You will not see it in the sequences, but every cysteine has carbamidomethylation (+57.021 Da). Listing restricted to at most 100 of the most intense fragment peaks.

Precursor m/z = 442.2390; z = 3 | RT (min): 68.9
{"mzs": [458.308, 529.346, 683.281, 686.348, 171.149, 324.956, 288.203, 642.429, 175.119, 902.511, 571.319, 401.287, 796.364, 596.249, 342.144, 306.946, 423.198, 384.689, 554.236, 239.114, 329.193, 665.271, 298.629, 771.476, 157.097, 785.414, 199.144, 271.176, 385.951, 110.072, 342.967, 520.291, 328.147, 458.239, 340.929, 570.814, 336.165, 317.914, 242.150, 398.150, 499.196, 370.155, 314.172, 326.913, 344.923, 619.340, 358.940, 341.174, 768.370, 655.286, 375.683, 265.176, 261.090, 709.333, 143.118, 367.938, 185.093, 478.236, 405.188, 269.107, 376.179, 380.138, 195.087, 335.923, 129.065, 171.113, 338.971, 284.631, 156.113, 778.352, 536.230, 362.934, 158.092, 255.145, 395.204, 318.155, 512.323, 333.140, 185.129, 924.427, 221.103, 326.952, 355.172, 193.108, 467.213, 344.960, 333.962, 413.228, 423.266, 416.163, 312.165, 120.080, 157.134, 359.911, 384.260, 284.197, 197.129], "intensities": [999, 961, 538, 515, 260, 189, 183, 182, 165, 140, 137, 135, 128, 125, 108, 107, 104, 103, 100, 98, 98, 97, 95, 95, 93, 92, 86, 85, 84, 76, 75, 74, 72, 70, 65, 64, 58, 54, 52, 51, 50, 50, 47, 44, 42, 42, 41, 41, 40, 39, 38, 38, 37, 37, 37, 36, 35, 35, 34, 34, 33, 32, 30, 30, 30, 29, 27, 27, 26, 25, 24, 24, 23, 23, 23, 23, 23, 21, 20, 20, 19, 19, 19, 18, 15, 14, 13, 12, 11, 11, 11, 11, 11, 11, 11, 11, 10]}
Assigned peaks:
| m/z | ion |
|---|---|
| 175.12 | y1 +R |
| 288.20 | y2 +L |
| 401.29 | y3 +L |
| 458.31 | y4 +G |
| 529.35 | y5 +A |
| 265.18 | y5^2 |
| 642.43 | y6 +I |
| 771.48 | y7 +E |
| 902.51 | y8 +M |
| 520.29 | y9^2 +H |
| 570.81 | y10^2 +T |
| 619.34 | y11^2 +P |
| 413.23 | y11^3 |
| 185.09 | b2 +SP |
| 423.20 | b4 +TH |
| 554.24 | b5 +M |
| 683.28 | b6 +E |
| 342.14 | b6^2 |
| 796.36 | b7 +I |
| 924.43 | b9 +AG |
| 158.09 | y1-NH3 |
| 271.18 | y2-NH3 |
| 384.26 | y3-NH3 |
| 512.32 | y5-NH3 |
| 405.19 | b4-H2O |
| 536.23 | b5-H2O |
| 665.27 | b6-H2O |
| 333.14 | b6-H2O^2 |
| 778.35 | b7-H2O |
| 157.10 | a2 |
| 395.20 | a4 |
| 655.29 | a6 |
| 768.37 | a7 |
| 129.07 | int. AG |
| 143.12 | int. GL-CO |
| 157.13 | int. IA-CO |
| 171.11 | int. GL |
| 185.13 | int. IA |
| 221.10 | int. TH-H2O |
| 239.11 | int. TH |
| 242.15 | int. IAG |
| 261.09 | int. ME |
| 269.11 | int. HM |
| 284.20 | int. GLL |
| 314.17 | int. EIA |
| 318.16 | int. PTH-H2O |
| 336.17 | int. PTH |
| 370.16 | int. THM |
| 380.14 | int. HME-H2O |
| 398.15 | int. HME |
| 499.20 | int. THME |
| 596.25 | int. PTHME |
| 709.33 | int. PTHMEI |
| 110.07 | immonium H |
First choice: SPTHMEIAGLLR (99%)
Theoretical neutral mass: 1323.6969 Da; Precursor error: -1.3 ppm; Intensity explained: 67%; Bonds covered: 11 of 11; Source protein: KN motif and ankyrin repeat domain-containing protein 4 (KANK4, Q5T7N3); Species: Homo sapiens; Stretches of unproven order: none

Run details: Species: Homo sapiens. Protein digestion was performed with trypsin. The experiment used HCD for fragmentation.